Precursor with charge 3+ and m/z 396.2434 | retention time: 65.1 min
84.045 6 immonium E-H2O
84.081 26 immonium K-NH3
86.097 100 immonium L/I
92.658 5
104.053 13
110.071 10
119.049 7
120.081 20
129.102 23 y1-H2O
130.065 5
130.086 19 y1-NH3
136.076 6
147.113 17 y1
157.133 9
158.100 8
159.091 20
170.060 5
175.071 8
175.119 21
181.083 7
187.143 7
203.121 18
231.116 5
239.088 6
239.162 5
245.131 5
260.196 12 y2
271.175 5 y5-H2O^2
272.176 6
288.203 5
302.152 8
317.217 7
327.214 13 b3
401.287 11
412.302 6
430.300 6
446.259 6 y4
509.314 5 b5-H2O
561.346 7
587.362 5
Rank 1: RLGLSTLGELK (90%)
Formula: C52H95N15O16; Calculated mass: 1185.7081 Da; Error: +0.2 ppm; Intensity explained: 48%; Bond coverage: 4 of 10; Protein's organism: Homo sapiens; Observed mass: 1185.708 Da

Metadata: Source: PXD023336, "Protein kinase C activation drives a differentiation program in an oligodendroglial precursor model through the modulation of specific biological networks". Species sampled: Homo sapiens. Sample details: strain: MO3.13 oligodendroglial cell line; material: cells; treatment: untreated control; medium: DMEM high glucose with 10% FBS. enzyme=trypsin. Setup: Q Exactive, HCD.